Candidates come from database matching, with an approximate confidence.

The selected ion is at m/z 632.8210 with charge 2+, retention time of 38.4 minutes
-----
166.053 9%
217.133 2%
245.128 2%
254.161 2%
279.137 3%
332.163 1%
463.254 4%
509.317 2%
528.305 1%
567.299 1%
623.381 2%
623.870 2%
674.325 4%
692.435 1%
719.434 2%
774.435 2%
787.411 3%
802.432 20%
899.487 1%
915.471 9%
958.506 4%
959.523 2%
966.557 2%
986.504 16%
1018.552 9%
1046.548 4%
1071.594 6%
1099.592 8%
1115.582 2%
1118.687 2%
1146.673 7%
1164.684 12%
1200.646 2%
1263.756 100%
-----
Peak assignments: 166.053: y1 +M[+15.9949], 279.137: y2 +I, 254.161: b2 +RP, 674.325: b5 +QYE, 787.411: b6 +I, 915.471: b7 +Q, 986.504: b8 +A, 1099.592: b9 +I, 332.163: y3-18, 958.506: a8, 1071.594: a9
Possible peptides:
- RPQYEIQAIM[+15.9949] | very strong, 99%
Mods: oxidation on M10 | Calculated mass: 1263.6282 Da | Share of listed intensity explained: 26% | Cleavages seen: 6 of 9 | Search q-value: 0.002 | Residues whose order the peaks leave open: R1-P2, Q3-E5
Further peaks fit a co-eluting peptide: SPNPRLHPFSL [z=2] - 463.254: y4, 802.432: b7, 899.487: b8, 966.557: y8, 1046.548: b9

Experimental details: Organism(s): Homo sapiens. Experimental condition: strain: C1R.B*07:02; material: B-lymphoblastoid cells; genotype: transfected with HLA-B*07:02; treatment: uninfected; extract: HLA class I peptides immunopurified with W6/32 antibody; fraction: pool 2. The experiment did not involve protease digestion of the sample. Spectra from Q Exactive.